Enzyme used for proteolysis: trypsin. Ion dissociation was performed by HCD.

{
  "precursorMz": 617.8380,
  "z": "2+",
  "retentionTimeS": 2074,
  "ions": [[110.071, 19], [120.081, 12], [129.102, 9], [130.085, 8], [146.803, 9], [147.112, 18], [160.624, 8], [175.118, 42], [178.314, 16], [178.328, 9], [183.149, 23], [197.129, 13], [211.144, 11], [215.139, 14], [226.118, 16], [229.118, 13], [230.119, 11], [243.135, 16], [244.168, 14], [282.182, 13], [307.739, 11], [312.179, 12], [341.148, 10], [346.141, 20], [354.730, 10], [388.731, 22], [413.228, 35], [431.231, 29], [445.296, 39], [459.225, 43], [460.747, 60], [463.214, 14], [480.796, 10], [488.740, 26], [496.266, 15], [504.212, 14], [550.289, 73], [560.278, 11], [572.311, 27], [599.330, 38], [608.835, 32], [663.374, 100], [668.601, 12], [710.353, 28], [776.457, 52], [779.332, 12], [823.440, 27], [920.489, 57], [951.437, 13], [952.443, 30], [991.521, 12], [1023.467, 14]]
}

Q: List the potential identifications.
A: (pyro)-QYALIIHTHR
P(correct): 99%
Alternative assignments: -

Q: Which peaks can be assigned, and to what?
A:
- 110.071: immonium H
- 175.118: y1
- 312.179: y2
- 346.141: b3
- 388.731: y6++
- 413.228: y3
- 431.231: a4
- 459.225: b4
- 480.796: y8++
- 550.289: y4
- 572.311: b5
- 608.835: p-H2O++
- 663.374: y5
- 776.457: y6